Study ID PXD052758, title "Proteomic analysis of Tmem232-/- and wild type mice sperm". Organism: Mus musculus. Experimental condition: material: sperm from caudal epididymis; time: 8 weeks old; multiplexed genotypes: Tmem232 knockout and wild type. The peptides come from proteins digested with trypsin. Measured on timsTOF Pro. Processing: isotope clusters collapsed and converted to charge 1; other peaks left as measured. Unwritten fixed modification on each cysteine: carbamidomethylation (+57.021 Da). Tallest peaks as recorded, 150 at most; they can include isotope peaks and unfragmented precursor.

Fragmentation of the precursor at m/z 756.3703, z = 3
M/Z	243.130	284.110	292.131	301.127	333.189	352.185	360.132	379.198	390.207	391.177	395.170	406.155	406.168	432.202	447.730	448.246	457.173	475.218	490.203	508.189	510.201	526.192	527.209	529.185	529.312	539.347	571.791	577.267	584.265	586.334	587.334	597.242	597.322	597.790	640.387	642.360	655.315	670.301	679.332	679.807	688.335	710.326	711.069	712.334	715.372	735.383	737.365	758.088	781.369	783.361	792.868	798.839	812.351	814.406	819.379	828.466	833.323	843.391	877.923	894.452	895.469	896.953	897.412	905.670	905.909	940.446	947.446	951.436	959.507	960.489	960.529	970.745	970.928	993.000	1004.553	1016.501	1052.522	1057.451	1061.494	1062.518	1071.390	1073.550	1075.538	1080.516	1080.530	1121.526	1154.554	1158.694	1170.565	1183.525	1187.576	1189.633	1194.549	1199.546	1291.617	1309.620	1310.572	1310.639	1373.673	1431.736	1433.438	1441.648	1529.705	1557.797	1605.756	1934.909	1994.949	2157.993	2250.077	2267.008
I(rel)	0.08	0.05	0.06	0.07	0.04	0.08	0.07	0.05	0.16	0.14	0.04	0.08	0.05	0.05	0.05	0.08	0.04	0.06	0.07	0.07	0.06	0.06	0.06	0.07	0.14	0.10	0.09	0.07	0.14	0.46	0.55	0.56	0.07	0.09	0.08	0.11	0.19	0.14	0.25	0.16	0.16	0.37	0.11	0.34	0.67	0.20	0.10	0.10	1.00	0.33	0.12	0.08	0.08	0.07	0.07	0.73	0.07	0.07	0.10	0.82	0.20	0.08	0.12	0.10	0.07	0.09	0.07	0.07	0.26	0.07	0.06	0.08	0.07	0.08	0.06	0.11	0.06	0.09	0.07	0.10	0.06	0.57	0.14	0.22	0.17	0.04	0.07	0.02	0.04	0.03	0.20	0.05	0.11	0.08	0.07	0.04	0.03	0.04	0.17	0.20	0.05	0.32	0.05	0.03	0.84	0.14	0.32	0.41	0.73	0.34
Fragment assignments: y2 +WK = 333.189, y3 +G = 390.207, y5 +PV = 586.334, y6 +E = 715.372, y7 +L = 828.466, y8 +M = 959.507, y9 +N = 1073.550, y10 +N = 1187.576, y11 +W = 1373.673, y13 +AL = 1557.797, y19³⁺ = 737.365, b4 = 395.170, b6 +MA = 597.242, b7 +I = 710.326, b8 +A = 781.369, b9 +L = 894.452, b9²⁺ = 447.730, b10 +W = 1080.530, b11 +N = 1194.549, b11²⁺ = 597.790, b18 = 1934.909, y10-NH3 = 1170.565, y17-NH3²⁺ = 993.000, b5-H2O = 508.189, b10-H2O = 1062.518, internal NNM = 360.132
Interpretation: GHAEMAIALWNNMLEPVGWK [0.99]
Modified residues: none; Mass error: -6.0 ppm; Bonds covered: 14 of 19; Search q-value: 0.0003; From protein: Phospholipase B1, membrane-associated (Plb1, Q3TTY0); Residues: 1359-1378; Neutral mass: 2266.089 Da; Order not shown by the fragments: H2-E4, M5-A6, P16-V17, W19-K20